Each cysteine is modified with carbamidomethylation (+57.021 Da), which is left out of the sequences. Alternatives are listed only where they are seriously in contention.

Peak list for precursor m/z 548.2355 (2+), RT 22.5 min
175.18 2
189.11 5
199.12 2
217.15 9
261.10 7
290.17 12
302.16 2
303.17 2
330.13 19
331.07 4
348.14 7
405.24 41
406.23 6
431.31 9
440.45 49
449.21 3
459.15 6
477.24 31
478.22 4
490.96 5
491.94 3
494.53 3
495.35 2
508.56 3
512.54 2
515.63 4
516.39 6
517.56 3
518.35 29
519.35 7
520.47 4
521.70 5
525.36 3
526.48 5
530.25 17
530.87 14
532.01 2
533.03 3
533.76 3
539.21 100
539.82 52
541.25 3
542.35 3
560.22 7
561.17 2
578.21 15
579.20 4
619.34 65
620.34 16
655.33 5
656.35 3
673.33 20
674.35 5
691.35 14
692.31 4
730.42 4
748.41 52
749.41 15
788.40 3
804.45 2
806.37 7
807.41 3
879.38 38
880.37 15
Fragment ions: 175.18 = y1 +R; 290.17 = y2 +D; 405.24 = y3 +D; 518.35 = y4 +I; 619.34 = y5 +T; 748.41 = y6 +E; 879.38 = y7 +M; 440.45 = y7^2; 217.15 = b2 +DT; 348.14 = b3 +M; 477.24 = b4 +E; 578.21 = b5 +T; 691.35 = b6 +I; 806.37 = b7 +D; 730.42 = y6-H2O; 431.31 = y7-H2O^2; 199.12 = b2-H2O; 330.13 = b3-H2O; 459.15 = b4-H2O; 560.22 = b5-H2O; 673.33 = b6-H2O; 788.40 = b7-H2O; 189.11 = a2; 449.21 = a4; 539.21 = p-H2O^2; 406.23 = y3+i; 478.22 = b4+i; 519.35 = y4+i; 561.17 = b5-H2O+i; 579.20 = b5+i; 620.34 = y5+i; 674.35 = b6-H2O+i; 692.31 = b6+i; 749.41 = y6+i; 807.41 = b7+i; 880.37 = y7+i
ID: DTMETIDDR [99%]
Formula: C42H70N12O20S | Share of listed intensity explained: 79% | Cleavages seen: 7 of 8 | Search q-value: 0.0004 | Precursor neutral mass: 1094.456 Da | Order not fixed by the main ion series: D1-T2

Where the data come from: Measured on Orbitrap Fusion ETD (CID). The fragment scans are low resolution (about ±0.5 m/z). Sample: chemically synthesised peptides.